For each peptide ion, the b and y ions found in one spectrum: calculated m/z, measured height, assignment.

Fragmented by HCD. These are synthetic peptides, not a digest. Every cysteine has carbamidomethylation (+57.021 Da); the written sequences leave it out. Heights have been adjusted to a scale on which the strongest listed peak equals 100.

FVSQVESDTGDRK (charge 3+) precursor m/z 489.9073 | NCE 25
147.113 : 1 (y1)
152.111 : 1 (y2^2)
238.135 : 1 (y4^2)
247.144 : 15 (b2)
288.659 : 3 (y5^2)
303.214 : 2 (y2)
334.176 : 1 (b3)
346.172 : 1 (y6^2)
389.688 : 2 (y7^2)
418.241 : 1 (y3)
454.209 : 2 (y8^2)
462.235 : 1 (b4)
475.262 : 1 (y4)
503.744 : 7 (y9^2)
561.303 : 1 (b5)
567.773 : 4 (y10^2)
576.310 : 3 (y5)
611.289 : 100 (y11^2)
660.823 : 10 (y12^2)
690.346 : 1 (b6)
691.337 : 1 (y6)
777.378 : 1 (b7)
778.369 : 3 (y7)
892.405 : 1 (b8)
907.412 : 3 (y8)
1006.480 : 3 (y9)
1165.501 : 1 (b11)

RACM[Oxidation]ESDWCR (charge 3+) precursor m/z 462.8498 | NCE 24
175.119 : 12 (y1)
194.592 : 10 (b3^2)
228.146 : 9 (b2)
261.118 : 4 (y3^2)
268.109 : 14 (b4^2)
318.632 : 7 (y4^2)
332.631 : 38 (b5^2)
335.150 : 30 (y2)
362.148 : 9 (y5^2)
376.147 : 14 (b6^2)
388.176 : 55 (b3)
521.229 : 69 (y3)
535.212 : 45 (b4)
636.256 : 100 (y4)
664.254 : 32 (b5)
723.288 : 67 (y5)
751.286 : 4 (b6)
852.331 : 21 (y6)
866.313 : 12 (b7)

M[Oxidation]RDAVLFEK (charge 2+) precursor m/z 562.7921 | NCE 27
147.113 : 70 (y1)
276.155 : 54 (y2)
295.142 : 1 (b5^2)
304.144 : 3 (b2)
351.684 : 9 (b6^2)
411.224 : 6 (y7^2)
419.171 : 10 (b3)
423.224 : 47 (y3)
425.218 : 11 (b7^2)
489.274 : 2 (y8^2)
489.739 : 4 (b8^2)
490.208 : 3 (b4)
536.308 : 21 (y4)
589.276 : 46 (b5)
635.376 : 3 (y5)
702.360 : 100 (b6)
706.413 : 10 (y6)
821.440 : 17 (y7)
849.429 : 78 (b7)
978.471 : 76 (b8)

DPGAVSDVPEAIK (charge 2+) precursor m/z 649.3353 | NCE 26
147.113 : 8 (y1)
213.087 : 21 (b2)
260.197 : 5 (y2)
270.108 : 52 (b3)
331.234 : 6 (y3)
341.146 : 100 (b4)
429.732 : 1 (y8^2)
440.214 : 57 (b5)
460.277 : 1 (y4)
479.266 : 2 (y9^2)
514.785 : 1 (y10^2)
527.246 : 10 (b6)
543.295 : 1 (y11^2)
557.329 : 36 (y5)
591.822 : 26 (y12^2)
642.273 : 6 (b7)
656.398 : 17 (y6)
741.341 : 12 (b8)
771.425 : 16 (y7)
838.394 : 1 (b9)
858.457 : 83 (y8)
957.525 : 60 (y9)
967.437 : 1 (b10)
1028.562 : 9 (y10)
1038.474 : 2 (b11)
1085.584 : 15 (y11)
1151.558 : 1 (b12)

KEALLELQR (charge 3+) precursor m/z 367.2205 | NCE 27
175.119 : 27 (y1)
208.634 : 8 (y3^2)
258.145 : 19 (b2)
303.178 : 49 (y2)
329.182 : 14 (b3)
329.698 : 1 (y5^2)
416.262 : 100 (y3)
442.266 : 86 (b4)
545.304 : 88 (y4)
555.350 : 36 (b5)
658.388 : 6 (y5)
684.393 : 15 (b6)

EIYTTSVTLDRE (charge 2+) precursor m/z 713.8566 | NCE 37
148.060 : 2 (y1)
243.134 : 80 (b2)
304.162 : 100 (y2)
406.197 : 8 (b3)
419.188 : 19 (y3)
507.245 : 3 (b4)
532.273 : 22 (y4)
633.320 : 70 (y5)
732.389 : 33 (y6)
819.421 : 73 (y7)
920.468 : 67 (y8)
1021.516 : 58 (y9)
1123.552 : 1 (b10)
1184.579 : 53 (y10)
1297.663 : 1 (y11)

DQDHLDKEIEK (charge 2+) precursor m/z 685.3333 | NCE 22
147.113 : 14 (y1)
244.093 : 6 (b2)
276.155 : 18 (y2)
359.120 : 6 (b3)
389.239 : 10 (y3)
496.179 : 7 (b4)
506.277 : 49 (y8^2)
518.282 : 5 (y4)
563.791 : 19 (y9^2)
609.263 : 9 (b5)
612.281 : 19 (b10^2)
627.820 : 100 (y10^2)
646.377 : 26 (y5)
724.290 : 30 (b6)
761.404 : 8 (y6)
874.488 : 8 (y7)
981.427 : 10 (b8)
1011.547 : 7 (y8)
1094.511 : 14 (b9)
1126.574 : 6 (y9)
1223.554 : 17 (b10)

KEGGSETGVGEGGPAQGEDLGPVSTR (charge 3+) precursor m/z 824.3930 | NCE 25
175.119 : 6 (y1)
258.145 : 3 (b2)
276.167 : 9 (y2)
280.164 : 11 (y5^2)
308.674 : 1 (y6^2)
315.166 : 2 (b3)
363.199 : 42 (y3)
365.216 : 2 (y7^2)
372.188 : 2 (b4)
422.730 : 1 (y8^2)
423.204 : 1 (b9^2)
451.714 : 1 (b10^2)
459.220 : 3 (b5)
462.267 : 4 (y4)
487.251 : 1 (y9^2)
515.762 : 1 (y10^2)
516.236 : 3 (b11^2)
544.746 : 5 (b12^2)
559.320 : 44 (y5)
573.257 : 10 (b13^2)
579.791 : 15 (y11^2)
588.262 : 14 (b6)
616.341 : 100 (y6)
621.784 : 9 (b14^2)
657.302 : 16 (b15^2)
663.836 : 52 (y13^2)
689.310 : 12 (b7)
692.347 : 14 (y14^2)
720.857 : 13 (y15^2)
721.331 : 30 (b16^2)
729.425 : 32 (y7)
746.332 : 10 (b8)
749.842 : 13 (b17^2)
785.379 : 2 (y16^2)
813.890 : 19 (y17^2)
844.452 : 37 (y8)
845.400 : 50 (b9)
871.877 : 19 (b19^2)
891.935 : 3 (y19^2)
902.421 : 10 (b10)
928.419 : 8 (b20^2)
942.458 : 2 (y20^2)
956.930 : 5 (b21^2)
973.495 : 17 (y9)
1030.516 : 94 (y10)
1054.990 : 2 (b23^2)
1088.485 : 13 (b12)
1145.507 : 44 (b13)
1158.575 : 22 (y11)
1229.612 : 6 (y12)
1313.597 : 17 (b15)
1326.665 : 7 (y13)
1383.686 : 2 (y14)
1440.708 : 4 (y15)
1441.655 : 6 (b16)

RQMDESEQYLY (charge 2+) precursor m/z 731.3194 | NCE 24
182.081 : 11 (y1)
285.167 : 1 (b2)
295.165 : 33 (y2)
374.158 : 1 (b6^2)
416.207 : 1 (b3)
438.679 : 4 (b7^2)
458.229 : 6 (y3)
502.709 : 32 (b8^2)
531.234 : 4 (b4)
584.240 : 100 (b9^2)
586.287 : 2 (y4)
640.782 : 33 (b10^2)
660.277 : 9 (b5)
747.309 : 6 (b6)
876.352 : 13 (b7)
1004.410 : 79 (b8)
1167.474 : 100 (b9)
1280.558 : 13 (b10)